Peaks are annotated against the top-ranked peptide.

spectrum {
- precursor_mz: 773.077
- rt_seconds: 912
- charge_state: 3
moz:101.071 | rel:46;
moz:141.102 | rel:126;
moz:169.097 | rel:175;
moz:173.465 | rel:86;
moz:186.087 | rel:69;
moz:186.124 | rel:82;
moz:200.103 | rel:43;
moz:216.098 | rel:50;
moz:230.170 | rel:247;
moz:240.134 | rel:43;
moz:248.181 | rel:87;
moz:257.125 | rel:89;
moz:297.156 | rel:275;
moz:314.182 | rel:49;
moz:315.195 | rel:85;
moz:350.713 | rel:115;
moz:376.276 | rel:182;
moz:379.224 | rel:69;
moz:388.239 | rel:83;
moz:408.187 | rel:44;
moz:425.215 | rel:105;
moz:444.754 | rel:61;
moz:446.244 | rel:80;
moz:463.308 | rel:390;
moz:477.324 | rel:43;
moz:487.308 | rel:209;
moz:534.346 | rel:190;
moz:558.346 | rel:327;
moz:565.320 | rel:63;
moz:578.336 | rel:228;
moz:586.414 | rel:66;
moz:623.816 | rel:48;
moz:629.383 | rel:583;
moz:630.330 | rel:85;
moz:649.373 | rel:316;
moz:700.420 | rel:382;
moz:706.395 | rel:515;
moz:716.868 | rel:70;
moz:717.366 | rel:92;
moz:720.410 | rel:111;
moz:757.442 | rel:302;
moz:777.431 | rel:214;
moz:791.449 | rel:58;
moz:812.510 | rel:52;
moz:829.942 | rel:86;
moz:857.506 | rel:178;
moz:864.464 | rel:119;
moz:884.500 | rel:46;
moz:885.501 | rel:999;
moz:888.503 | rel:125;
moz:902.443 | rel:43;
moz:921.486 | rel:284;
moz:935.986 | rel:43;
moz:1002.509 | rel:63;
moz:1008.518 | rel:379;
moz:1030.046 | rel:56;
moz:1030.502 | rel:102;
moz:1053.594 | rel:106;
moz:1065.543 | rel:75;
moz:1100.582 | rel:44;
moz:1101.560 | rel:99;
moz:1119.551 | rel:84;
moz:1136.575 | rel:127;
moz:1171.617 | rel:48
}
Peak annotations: y1 +K[+229.1629] 376.276; y2 +S 463.308; y3 +D 578.336; y4 +A 649.373; y5 +G 706.395; y6 +A 777.431; y7 +S 864.464; y8 +G 921.486; y9 +S 1008.518; y10 +Q 1136.575; y13++ +PAQ 716.868; b2 +[+229.1629]-SA 388.239; b3 +V 487.308; b4 +A 558.346; b5 +A 629.383; b6 +A 700.420; b7 +G 757.442; b8 +Q 885.501; b10 +PA 1053.594; y10-NH3 1119.551; y11-H2O++ 623.816; a8 857.506; int PA-CO 141.102; int PA 169.097; int GQ 186.087; int AQ 200.103; int QS 216.098; int QQ 257.125; int QPA 297.156; int QPAQ 425.215; imm(Q) 101.071; whole tag 230.170; y13++ 13C 717.366
Ranked matches:
- [+229.1629]-SAVAAAGQPAQQSGSAGADSK[+229.1629] [99%]
Modified residues: a TMT 6/10/11-plex tag on the N-terminus and a TMT 6/10/11-plex tag on K21
Molecular formula: C90[13C]8H163N27[15N]2O35
Monoisotopic mass: 2316.2075 Da
Explained intensity: 76%
Bonds covered: 18 of 20
Observed mass: 2316.209 Da
Residues the ladder does not order: S1-A2, P9-A10

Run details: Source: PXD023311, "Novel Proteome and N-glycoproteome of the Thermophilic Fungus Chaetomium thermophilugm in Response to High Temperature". The origin of the sample is Thermochaetoides thermophila. Experimental condition: strain: CGMCC 3.17990; material: mycelium; medium: CCM medium; time: 3 days growth; temperature: 30, 50 and 55 °C mixed in one TMT set; fraction: 2. Digestion was done with trypsin. Run on Q Exactive Plus, fragmented with HCD.